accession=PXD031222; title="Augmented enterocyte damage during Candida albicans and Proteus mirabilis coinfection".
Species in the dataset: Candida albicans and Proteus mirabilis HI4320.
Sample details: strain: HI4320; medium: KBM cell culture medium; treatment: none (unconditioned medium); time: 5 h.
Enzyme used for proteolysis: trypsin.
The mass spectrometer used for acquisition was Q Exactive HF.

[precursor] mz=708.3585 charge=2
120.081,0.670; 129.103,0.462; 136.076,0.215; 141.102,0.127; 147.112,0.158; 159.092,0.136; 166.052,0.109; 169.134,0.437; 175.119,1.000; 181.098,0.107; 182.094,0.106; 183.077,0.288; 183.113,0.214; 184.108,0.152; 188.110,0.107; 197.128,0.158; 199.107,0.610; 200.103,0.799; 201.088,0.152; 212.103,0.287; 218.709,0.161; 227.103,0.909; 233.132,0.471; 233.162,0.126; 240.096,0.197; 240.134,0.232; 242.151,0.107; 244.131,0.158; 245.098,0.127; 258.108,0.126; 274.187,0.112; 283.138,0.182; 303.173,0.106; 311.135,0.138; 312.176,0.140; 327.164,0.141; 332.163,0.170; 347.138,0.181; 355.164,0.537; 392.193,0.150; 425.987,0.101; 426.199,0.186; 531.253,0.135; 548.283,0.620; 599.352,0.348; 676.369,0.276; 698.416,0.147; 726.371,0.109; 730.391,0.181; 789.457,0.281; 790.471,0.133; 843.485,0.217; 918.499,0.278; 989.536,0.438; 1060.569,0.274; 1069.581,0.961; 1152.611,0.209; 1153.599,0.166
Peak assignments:
y1 +R 175.119
y2 +Q 303.173
y5 +LQW 730.391
y6 +I 843.485
y8 +PE 1069.581
b2 +AQ 200.103
b3 +M(+15.99) 347.138
y9-CH4SO 1152.611
b2-H2O 182.094
b2-NH3 183.077
b3-CH4SO 283.138
imm W 159.092
What it could be:
  AQM(+15.99)PEILQWQR - 99%
Modifications: oxidation on M3; Calculated monoisotopic mass: 1414.7027 Da; Mass error: -0.2 ppm; Backbone bonds with an ion: 6 of 10; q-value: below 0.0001; Source protein: YicC family protein (PMI3150, B4F0W2); Residues: 172-182; Measured neutral mass: 1414.702 Da; Residues the ladder does not order: A1-Q2, P4-E5, L7-W9